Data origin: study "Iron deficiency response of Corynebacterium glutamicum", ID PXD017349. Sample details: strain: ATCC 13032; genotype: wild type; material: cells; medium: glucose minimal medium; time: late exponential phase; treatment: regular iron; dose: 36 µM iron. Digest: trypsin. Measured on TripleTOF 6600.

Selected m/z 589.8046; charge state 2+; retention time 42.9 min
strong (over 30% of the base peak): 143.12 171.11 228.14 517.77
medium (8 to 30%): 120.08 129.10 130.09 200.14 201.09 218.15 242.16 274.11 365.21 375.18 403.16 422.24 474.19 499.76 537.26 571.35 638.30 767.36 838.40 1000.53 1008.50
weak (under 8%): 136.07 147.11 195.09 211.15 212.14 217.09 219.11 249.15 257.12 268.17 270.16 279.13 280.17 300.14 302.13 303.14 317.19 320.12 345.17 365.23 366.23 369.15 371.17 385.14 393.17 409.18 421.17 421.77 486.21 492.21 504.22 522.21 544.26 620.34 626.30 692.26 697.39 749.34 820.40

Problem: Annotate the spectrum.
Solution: 143.12: a2; 171.11: b2; 228.14: b3; 422.24: y4; 218.15: y2; 129.10: y1-H2O; 638.30: y6; 838.40: y8; 130.09: y1-NH3; 365.21: y3; 537.26: y5; 120.08: imm. F; 375.18: y7-H2O++; 200.14: a3; 1008.50: y10; 767.36: y7; 147.11: y1; 749.34: y7-H2O; 820.40: y8-H2O

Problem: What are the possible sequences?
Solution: AVGLAETDGFAK, probability 99%

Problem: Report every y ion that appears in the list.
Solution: y1, y2, y3, y4, y5, y6, y7, y8 and y10.

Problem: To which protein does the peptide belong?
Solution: Dihydrolipoyl dehydrogenase (lpd, Q8NTE1), residues 390 to 401.